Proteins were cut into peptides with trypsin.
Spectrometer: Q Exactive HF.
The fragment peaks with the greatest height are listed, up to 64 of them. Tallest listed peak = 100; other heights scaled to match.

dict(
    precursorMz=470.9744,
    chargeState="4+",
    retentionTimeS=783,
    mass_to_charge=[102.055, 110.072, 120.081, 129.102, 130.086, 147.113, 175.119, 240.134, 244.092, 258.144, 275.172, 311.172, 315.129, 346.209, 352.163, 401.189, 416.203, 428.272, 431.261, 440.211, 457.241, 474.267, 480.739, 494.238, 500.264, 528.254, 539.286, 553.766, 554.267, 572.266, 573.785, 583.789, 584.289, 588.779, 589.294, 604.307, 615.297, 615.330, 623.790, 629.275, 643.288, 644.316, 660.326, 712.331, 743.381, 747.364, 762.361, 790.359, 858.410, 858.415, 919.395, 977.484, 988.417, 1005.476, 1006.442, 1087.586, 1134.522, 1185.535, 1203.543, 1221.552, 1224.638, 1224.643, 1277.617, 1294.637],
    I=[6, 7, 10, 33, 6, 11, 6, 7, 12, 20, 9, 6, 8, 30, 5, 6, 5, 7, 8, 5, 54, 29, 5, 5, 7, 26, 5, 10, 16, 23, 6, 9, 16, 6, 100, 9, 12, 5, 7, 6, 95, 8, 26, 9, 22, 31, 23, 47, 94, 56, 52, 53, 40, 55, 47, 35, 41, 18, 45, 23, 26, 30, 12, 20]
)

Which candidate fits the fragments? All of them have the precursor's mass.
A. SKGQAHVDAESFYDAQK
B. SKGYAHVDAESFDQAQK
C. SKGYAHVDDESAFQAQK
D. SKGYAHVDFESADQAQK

D

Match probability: 0.99
Fragment matches: immonium E = 102.055 | immonium H = 110.072 | immonium F = 120.081 | y1-H2O+ = 129.102 | y1-NH3+ = 130.086 | y1+ = 147.113 | internal DQ = 244.092 | y2-NH3+ = 258.144 | y2+ = 275.172 | internal ADQ = 315.129 | y3+ = 346.209 | internal HVD = 352.163 | y4-NH3+ = 457.241 | y4+ = 474.267 | b9-H2O++ = 494.238 | y5-NH3+ = 572.266 | y5+ = 589.294 | b6+ = 644.316 | y6+ = 660.326 | b7+ = 743.381 | y7+ = 747.364 | b8+ = 858.410 | a9+ = 977.484 | b9+ = 1005.476 | y9-NH3+ = 1006.442 | b10+ = 1134.522 | b11-H2O+ = 1203.543 | b11+ = 1221.552